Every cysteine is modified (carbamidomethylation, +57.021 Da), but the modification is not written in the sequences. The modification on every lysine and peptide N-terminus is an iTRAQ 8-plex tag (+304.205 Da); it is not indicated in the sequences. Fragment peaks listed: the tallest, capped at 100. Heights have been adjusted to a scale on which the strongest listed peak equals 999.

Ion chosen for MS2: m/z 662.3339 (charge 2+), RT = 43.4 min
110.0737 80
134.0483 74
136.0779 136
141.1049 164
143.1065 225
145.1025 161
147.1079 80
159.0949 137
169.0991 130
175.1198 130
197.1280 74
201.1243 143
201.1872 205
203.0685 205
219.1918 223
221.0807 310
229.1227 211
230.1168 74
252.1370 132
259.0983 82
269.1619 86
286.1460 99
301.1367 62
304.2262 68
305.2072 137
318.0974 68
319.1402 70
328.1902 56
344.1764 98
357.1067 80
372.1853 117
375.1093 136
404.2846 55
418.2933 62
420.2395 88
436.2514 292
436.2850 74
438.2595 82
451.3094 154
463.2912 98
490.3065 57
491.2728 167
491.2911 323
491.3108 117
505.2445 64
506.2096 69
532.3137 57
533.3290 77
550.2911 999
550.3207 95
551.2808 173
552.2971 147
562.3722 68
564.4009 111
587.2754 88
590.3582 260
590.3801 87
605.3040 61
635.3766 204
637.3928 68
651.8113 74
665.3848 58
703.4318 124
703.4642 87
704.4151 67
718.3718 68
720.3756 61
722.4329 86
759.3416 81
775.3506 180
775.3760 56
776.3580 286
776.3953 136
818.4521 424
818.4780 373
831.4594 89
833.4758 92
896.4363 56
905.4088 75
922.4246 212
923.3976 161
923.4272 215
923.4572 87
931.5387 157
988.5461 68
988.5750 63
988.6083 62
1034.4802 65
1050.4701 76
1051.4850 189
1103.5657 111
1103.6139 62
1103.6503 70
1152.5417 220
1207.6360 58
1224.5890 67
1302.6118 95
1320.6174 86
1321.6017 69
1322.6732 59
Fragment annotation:
221.08 → y2
506.21 → y5
491.29 → b1
590.36 → b2
703.43 → b3
818.48 → b4
931.54 → b5
988.58 → b6
1103.61 → b7
203.07 → y2-18
318.10 → y3-18
375.11 → y4-18
463.29 → a1
562.37 → a2
Potential peptides:
1) WVLDIGDSD | secure, 99%
Modifications: only the fixed ones
Chemical formula: C52[13C]7H90N13[15N]O20
Calculated monoisotopic mass: 1322.6661 Da
Mass error: -9.7 ppm
Share of listed intensity explained: 18%
Bond coverage: 7 of 8
Taxon: Arachis hypogaea
Order taken from the database: S8-D9

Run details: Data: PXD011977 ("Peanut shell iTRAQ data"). Material from Arachis hypogaea was analysed. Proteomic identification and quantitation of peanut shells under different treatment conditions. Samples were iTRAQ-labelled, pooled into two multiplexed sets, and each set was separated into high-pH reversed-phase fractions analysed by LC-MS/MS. The sample: run type: fraction series; material: shell; extract: high-pH reversed-phase peptide fraction; itraq channels: mixed treatment conditions. Enzymatic digestion was performed using trypsin. Instrument of acquisition: TripleTOF 5600.